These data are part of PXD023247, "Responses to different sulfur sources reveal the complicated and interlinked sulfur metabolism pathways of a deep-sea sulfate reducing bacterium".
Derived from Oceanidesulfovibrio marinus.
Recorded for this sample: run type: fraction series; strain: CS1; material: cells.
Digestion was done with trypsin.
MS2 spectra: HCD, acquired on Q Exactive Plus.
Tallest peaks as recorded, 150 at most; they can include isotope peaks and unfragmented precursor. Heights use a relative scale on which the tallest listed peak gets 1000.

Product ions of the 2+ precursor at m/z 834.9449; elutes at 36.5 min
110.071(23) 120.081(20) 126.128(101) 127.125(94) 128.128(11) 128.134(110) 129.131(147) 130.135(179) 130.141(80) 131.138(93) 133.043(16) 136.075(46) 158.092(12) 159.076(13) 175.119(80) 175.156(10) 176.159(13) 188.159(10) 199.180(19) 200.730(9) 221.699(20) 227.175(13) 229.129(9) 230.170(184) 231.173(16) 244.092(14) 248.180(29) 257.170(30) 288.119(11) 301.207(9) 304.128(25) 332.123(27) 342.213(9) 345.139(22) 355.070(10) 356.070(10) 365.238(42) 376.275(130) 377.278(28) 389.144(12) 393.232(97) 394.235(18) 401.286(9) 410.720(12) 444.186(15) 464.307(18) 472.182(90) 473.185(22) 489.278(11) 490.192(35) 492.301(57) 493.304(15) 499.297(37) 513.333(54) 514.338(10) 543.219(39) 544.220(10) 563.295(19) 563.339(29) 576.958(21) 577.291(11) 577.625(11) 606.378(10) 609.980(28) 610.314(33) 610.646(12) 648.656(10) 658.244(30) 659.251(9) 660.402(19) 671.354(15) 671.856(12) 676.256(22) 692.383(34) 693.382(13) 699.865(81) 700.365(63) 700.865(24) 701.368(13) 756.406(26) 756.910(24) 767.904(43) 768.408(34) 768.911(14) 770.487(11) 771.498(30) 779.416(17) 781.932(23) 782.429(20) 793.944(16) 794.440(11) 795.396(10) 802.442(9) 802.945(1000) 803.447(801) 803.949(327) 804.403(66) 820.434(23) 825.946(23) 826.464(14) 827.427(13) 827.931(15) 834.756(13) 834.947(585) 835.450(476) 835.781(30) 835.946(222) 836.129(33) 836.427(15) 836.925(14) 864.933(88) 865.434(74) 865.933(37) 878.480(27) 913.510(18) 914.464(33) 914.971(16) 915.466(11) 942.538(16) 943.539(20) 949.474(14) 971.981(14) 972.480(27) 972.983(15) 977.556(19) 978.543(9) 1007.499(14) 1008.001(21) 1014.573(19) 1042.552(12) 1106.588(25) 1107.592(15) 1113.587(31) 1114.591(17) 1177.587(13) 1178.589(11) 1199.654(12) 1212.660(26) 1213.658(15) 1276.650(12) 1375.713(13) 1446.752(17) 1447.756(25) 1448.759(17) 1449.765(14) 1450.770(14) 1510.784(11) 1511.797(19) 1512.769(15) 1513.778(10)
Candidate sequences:
1. [+229.1629]-YVAESVVEGM[+15.9949]LAR (prob. 99%)
Calculated mass: 1667.8755 Da; Share of listed intensity explained: 69%; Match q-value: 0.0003; Protein: uroporphyrinogen-III C-methyltransferase (cobA, A0ABX6NLR4); Protein's organism: Oceanidesulfovibrio marinus; Observed mass: 1667.875 Da; Order not shown by the fragments: G9-A12
Labelled peaks: [(175.119, "y1"), (563.295, "y5"), (1177.587, "y11"), (1276.650, "y12"), (393.232, "b1"), (492.301, "b2"), (563.339, "b3"), (692.383, "b4"), (779.416, "b5"), (878.480, "b6"), (977.556, "b7"), (1106.588, "b8"), (158.092, "y1-NH3"), (229.129, "y2-NH3"), (342.213, "y3-NH3"), (499.297, "y5-CH4SO"), (913.510, "y9-CH4SO"), (1042.552, "y10-CH4SO"), (1113.587, "y11-CH4SO"), (1212.660, "y12-CH4SO"), (365.238, "a1"), (464.307, "a2"), (802.945, "parent-CH4SO^2+"), (825.946, "parent-H2O^2+"), (834.947, "parent^2+"), (136.075, "imm(Y)"), (230.170, "whole tag"), (126.128, "tag reporter"), (127.125, "tag reporter"), (128.128, "tag reporter"), (128.134, "tag reporter"), (129.131, "tag reporter"), (130.135, "tag reporter"), (130.141, "tag reporter"), (131.138, "tag reporter"), (231.173, "whole tag M+1"), (394.235, "b1 M+1"), (493.304, "b2 M+1"), (693.382, "b4 M+1"), (803.447, "parent-CH4SO^2+ M+1"), (803.949, "parent-CH4SO^2+ M+2"), (835.450, "parent^2+ M+1"), (835.946, "parent^2+ M+2"), (1107.592, "b8 M+1"), (1114.591, "y11-CH4SO M+1"), (1178.589, "y11 M+1"), (1213.658, "y12-CH4SO M+1")]